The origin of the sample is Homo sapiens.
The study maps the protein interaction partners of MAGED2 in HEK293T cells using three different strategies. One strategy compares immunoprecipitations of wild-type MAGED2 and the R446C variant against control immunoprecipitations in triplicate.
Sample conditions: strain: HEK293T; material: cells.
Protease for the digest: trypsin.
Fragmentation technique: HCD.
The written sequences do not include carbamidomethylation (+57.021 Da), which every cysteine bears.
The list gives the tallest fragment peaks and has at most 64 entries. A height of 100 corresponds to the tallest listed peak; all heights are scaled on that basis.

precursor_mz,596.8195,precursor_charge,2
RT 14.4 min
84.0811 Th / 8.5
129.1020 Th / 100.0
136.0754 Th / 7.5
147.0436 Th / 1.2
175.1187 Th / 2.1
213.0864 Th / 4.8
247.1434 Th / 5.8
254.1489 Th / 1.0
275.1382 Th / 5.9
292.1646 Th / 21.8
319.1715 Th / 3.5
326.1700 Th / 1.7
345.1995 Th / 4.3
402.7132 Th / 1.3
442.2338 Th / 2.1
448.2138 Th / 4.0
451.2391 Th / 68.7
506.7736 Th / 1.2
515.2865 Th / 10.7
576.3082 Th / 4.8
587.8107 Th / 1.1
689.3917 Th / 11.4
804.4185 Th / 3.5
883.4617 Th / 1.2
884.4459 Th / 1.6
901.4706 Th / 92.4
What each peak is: immonium K-NH3 = 84.0811, immonium Y = 136.0754, y1+ = 175.1187, internal PD = 213.0864, b2-NH3+ = 275.1382, b2+ = 292.1646, y3+ = 319.1715, internal PDL = 326.1700, y6++ = 345.1995, y7++ = 402.7132, y8-H2O++ = 442.2338, y4+ = 448.2138, y8++ = 451.2391, y9-NH3++ = 506.7736, y9++ = 515.2865, y5+ = 576.3082, precursor-H2O++ = 587.8107, y6+ = 689.3917, y7+ = 804.4185, y8-H2O+ = 883.4617, y8-NH3+ = 884.4459, y8+ = 901.4706
Sequence: YKPDLKEGSR [99%]
Modified residues: none
Elemental formula: C52H85N15O17
Monoisotopic mass: 1191.6248 Da
Precursor mass error: -0.3 ppm
Bonds covered: 8 of 9
Protein: Protein SON (SON, P18583)
Precursor neutral mass: 1191.624 Da